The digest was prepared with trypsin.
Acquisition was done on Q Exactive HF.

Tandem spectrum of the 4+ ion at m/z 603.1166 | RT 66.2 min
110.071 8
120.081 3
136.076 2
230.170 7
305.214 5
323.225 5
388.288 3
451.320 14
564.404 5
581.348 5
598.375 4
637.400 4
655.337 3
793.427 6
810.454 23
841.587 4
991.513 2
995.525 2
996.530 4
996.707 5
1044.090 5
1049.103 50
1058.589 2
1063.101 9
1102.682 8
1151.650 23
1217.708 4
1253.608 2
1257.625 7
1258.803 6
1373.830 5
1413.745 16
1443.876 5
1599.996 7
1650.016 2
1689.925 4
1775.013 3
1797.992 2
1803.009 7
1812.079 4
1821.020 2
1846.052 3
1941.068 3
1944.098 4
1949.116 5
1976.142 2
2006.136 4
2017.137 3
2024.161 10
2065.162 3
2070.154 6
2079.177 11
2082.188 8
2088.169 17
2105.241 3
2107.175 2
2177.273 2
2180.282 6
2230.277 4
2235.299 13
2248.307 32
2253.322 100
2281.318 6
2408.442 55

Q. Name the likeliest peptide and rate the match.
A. [+304.2071]-HRPDLIDFDK[+304.2071]LK[+304.2071] - 99%

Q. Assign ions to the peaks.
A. Imm-H 110.071 | Imm-F 120.081 | intact tag 305.214 | y1 451.320 | y2 564.404 | b2-NH3 581.348 | b2 598.375 | b4-NH3 793.427 | b4 810.454 | y3 996.707 | b7 1151.650 | y5 1258.803 | y6 1373.830 | b9 1413.745 | y8 1599.996 | y10 1812.079 | b10 1846.052

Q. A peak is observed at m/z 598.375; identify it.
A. It is b2 at m/z 598.375: the first 2 residues (HR), charge 1+.

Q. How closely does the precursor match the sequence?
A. m/z calculated: 603.1163. Resulting error: +0.5 ppm.

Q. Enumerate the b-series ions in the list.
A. b2, b4, b7, b9 and b10.